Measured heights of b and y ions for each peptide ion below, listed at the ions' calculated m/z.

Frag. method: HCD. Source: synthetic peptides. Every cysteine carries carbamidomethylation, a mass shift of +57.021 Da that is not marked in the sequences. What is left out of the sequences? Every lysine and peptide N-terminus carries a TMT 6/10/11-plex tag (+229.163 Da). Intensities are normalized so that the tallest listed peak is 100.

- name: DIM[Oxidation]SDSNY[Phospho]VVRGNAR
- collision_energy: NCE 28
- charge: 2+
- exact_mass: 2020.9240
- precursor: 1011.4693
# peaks
175.119,11 (y1+)
246.156,6 (y2+)
345.197,50 (b1+)
360.199,2 (y3+)
417.220,18 (y4+)
458.281,14 (b2+)
573.322,5 (y5+)
605.317,10 (b3+)
608.285,3 (y10++)
672.390,3 (y6+)
692.349,4 (b4+)
771.458,7 (y7+)
782.832,2 (y13++)
807.376,100 (b5+)
839.374,73 (y14++)
894.408,3 (b6+)
924.413,8 (b14++)
1014.488,3 (y8+)
1128.531,3 (y9+)
1215.563,47 (y10+)
1330.590,2 (y11+)
1417.622,3 (y12+)

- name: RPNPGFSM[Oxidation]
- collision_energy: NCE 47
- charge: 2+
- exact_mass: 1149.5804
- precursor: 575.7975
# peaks
166.053,44 (y1+)
253.085,29 (y2+)
347.714,25 (b4++)
376.224,100 (b5++)
386.271,42 (b1+)
449.758,19 (b6++)
483.324,8 (b2+)
493.274,12 (b7++)
554.228,2 (y5+)
597.367,29 (b3+)
694.420,6 (b4+)
751.441,38 (b5+)
898.510,4 (b6+)

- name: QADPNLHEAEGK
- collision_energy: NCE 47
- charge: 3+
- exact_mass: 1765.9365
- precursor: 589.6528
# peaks
358.229,25 (b1+)
376.276,10 (y1+)
429.266,17 (b2+)
433.297,28 (y2+)
450.243,2 (y6++)
503.269,2 (b7++)
544.293,100 (b3+)
562.340,13 (y3+)
567.791,1 (b8++)
633.377,25 (y4+)
641.346,6 (b4+)
755.389,34 (b5+)
762.419,14 (y5+)
868.473,8 (b6+)
899.478,4 (y6+)

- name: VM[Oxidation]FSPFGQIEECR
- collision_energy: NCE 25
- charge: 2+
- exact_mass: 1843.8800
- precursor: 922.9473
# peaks
175.119,41 (y1+)
329.239,100 (b1+)
335.150,84 (y2+)
464.192,56 (y3+)
476.274,26 (b2+)
593.235,19 (y4+)
623.342,29 (b3+)
710.374,74 (b4+)
954.496,21 (b6+)
1135.520,90 (y9+)
1139.576,19 (b8+)
1222.552,46 (y10+)
1252.660,22 (b9+)
1369.620,30 (y11+)
1381.702,26 (b10+)
1510.745,38 (b11+)
1516.656,34 (y12+)
1670.776,11 (b12+)

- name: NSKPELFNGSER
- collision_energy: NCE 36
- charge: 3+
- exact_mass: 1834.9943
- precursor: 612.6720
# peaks
175.119,100 (y1+)
304.162,4 (y2+)
344.213,29 (b1+)
391.194,3 (y3+)
394.755,79 (b3++)
431.245,16 (b2+)
443.282,2 (b4++)
448.215,11 (y4+)
507.803,93 (b5++)
524.757,3 (y9++)
562.258,15 (y5+)
564.345,57 (b6++)
637.879,38 (b7++)
694.901,35 (b8++)
703.385,16 (y10++)
709.326,22 (y6+)
723.411,33 (b9++)
746.901,27 (y11++)
766.927,26 (b10++)
788.503,13 (b3+)
822.410,47 (y7+)
831.449,72 (b11++)
951.453,8 (y8+)
1014.598,5 (b5+)
1048.506,85 (y9+)

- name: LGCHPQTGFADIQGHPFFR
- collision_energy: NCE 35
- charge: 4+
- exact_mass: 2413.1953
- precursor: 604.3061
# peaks
175.119,22 (y1+)
283.658,2 (y4++)
322.187,6 (y2+)
343.254,13 (b1+)
349.186,9 (b4++)
352.187,7 (y5++)
380.698,3 (y6++)
400.276,5 (b2+)
444.727,3 (y7++)
461.742,14 (b6++)
469.256,4 (y3+)
501.269,5 (y8++)
512.266,6 (b7++)
540.777,14 (b8++)
560.306,30 (b3+)
566.309,100 (y4+)
594.301,3 (y10++)
614.311,17 (b9++)
649.829,14 (b10++)
696.346,6 (y12++)
697.365,54 (b4+)
703.367,12 (y5+)
707.343,65 (b11++)
746.870,4 (y13++)
760.389,35 (y6+)
888.448,20 (y7+)
922.477,4 (b6+)
1001.532,6 (y8+)
1116.558,7 (y9+)
1187.596,6 (y10+)
1413.678,4 (b11+)

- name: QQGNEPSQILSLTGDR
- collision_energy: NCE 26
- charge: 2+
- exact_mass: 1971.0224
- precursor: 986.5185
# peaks
175.119,75 (y1+)
290.146,4 (y2+)
347.167,10 (y3+)
358.229,53 (b1+)
448.215,15 (y4+)
486.287,28 (b2+)
543.309,11 (b3+)
561.299,9 (y5+)
648.331,25 (y6+)
657.352,19 (b4+)
658.346,4 (y12++)
761.415,19 (y7+)
786.394,100 (b5+)
807.908,8 (y15++)
874.499,9 (y8+)
1002.558,4 (y9+)
1089.590,3 (y10+)
1098.538,16 (b8+)
1186.643,87 (y11+)
1211.622,24 (b9+)
1315.685,11 (y12+)
1324.706,25 (b10+)
1411.738,8 (b11+)
1429.728,11 (y13+)
1486.750,28 (y14+)
1524.822,8 (b12+)
1614.808,23 (y15+)
1625.870,5 (b13+)
1797.918,27 (b15+)

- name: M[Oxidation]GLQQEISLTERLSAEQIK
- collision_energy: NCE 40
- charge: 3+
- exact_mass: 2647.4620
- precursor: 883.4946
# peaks
376.276,100 (y1+)
377.206,8 (b1+)
434.227,5 (b2+)
489.360,27 (y2+)
547.311,10 (b3+)
587.361,24 (y8++)
617.418,33 (y3+)
651.883,6 (y9++)
675.370,10 (b4+)
702.406,7 (y10++)
746.461,19 (y4+)
758.948,8 (y11++)
802.464,11 (y12++)
803.428,7 (b5+)
817.498,19 (y5+)
859.006,21 (y13++)
904.530,33 (y6+)
923.528,9 (y14++)
932.471,8 (b6+)
987.557,19 (y15++)
1017.614,24 (y7+)
1045.555,6 (b7+)
1051.586,20 (y16++)
1108.128,10 (y17++)
1132.587,4 (b8+)
1136.639,35 (y18++)
1173.715,5 (y8+)
1403.806,7 (y10+)
1603.922,5 (y12+)
1717.006,3 (y13+)

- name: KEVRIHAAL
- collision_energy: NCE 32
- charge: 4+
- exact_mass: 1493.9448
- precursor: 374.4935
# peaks
132.102,14 (y1+)
203.139,4 (y2+)
294.218,1 (b1++)
324.552,9 (b4+++)
358.739,8 (b2++)
362.246,3 (b5+++)
407.933,100 (b6+++)
408.273,48 (b3++)
431.612,38 (b7+++)
455.291,13 (b8+++)
486.324,2 (b4++)
542.866,5 (b5++)
611.395,7 (b6++)
646.914,1 (b7++)

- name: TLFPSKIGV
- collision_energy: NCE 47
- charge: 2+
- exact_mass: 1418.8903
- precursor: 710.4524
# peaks
288.192,1 (y3+)
331.218,100 (b1+)
444.302,66 (b2+)
566.860,2 (b6++)
591.370,30 (b3+)
645.450,5 (y4+)
688.423,2 (b4+)
732.482,5 (y5+)
775.455,3 (b5+)
829.534,15 (y6+)
976.603,4 (y7+)

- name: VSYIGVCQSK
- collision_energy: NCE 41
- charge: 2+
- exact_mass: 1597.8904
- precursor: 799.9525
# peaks
329.239,75 (b1+)
376.276,52 (y1+)
416.271,100 (b2+)
463.308,41 (y2+)
579.334,75 (b3+)
591.366,18 (y3+)
692.418,30 (b4+)
749.440,54 (b5+)
751.397,43 (y4+)
848.508,14 (b6+)
907.487,33 (y6+)
1008.539,8 (b7+)
1183.634,4 (y8+)
1270.666,5 (y9+)

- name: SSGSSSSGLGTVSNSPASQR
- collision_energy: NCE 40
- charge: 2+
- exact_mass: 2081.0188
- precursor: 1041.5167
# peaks
175.119,90 (y1+)
303.178,18 (y2+)
317.202,76 (b1+)
390.210,17 (y3+)
404.234,46 (b2+)
461.247,49 (y4+)
548.288,52 (b4+)
558.299,82 (y5+)
635.320,50 (b5+)
645.331,51 (y6+)
722.352,52 (b6+)
759.374,28 (y7+)
809.384,47 (b7+)
846.406,52 (y8+)
866.405,100 (b8+)
945.475,30 (y9+)
979.489,55 (b9+)
1036.511,41 (b10+)
1046.522,18 (y10+)
1103.544,66 (y11+)
1137.558,63 (b11+)
1216.628,20 (y12+)
1236.627,25 (b12+)
1273.650,32 (y13+)
1323.659,20 (b13+)
1360.682,35 (y14+)
1437.702,31 (b14+)
1447.714,32 (y15+)
1524.734,15 (b15+)
1534.746,25 (y16+)
1621.778,9 (y17+)
1678.799,25 (y18+)